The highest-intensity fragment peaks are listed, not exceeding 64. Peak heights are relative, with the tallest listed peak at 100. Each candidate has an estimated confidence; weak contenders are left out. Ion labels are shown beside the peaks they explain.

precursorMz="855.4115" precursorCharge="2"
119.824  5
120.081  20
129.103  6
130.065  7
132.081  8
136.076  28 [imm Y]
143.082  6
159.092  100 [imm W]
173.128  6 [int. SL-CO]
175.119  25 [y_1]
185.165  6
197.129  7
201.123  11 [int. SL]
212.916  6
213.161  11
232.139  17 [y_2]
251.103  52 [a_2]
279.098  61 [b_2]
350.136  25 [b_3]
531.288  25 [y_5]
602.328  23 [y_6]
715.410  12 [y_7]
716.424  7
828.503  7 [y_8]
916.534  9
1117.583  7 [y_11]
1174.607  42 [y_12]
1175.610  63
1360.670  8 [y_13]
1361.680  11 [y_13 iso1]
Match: DYAWGSDSLLAGLEGR
Estimated confidence: 0.99
Other contenders: nothing close
Modified residues: none | Calculated monoisotopic mass: 1708.8057 Da | Order taken from the database: D1-Y2, S6-S8, G12-E14

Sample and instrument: This one is from Microbacterium sp. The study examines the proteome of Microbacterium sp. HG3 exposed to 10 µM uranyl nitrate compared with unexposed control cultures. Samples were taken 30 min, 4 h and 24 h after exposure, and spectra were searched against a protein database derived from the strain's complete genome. Proteins were separated by SDS-PAGE, gel bands were excised and digested with trypsin, and peptides were analysed by nanoLC-MS/MS with a 180-min gradient on a Q Exactive HF. Proteins were digested with trypsin. Acquisition was done on Q Exactive HF.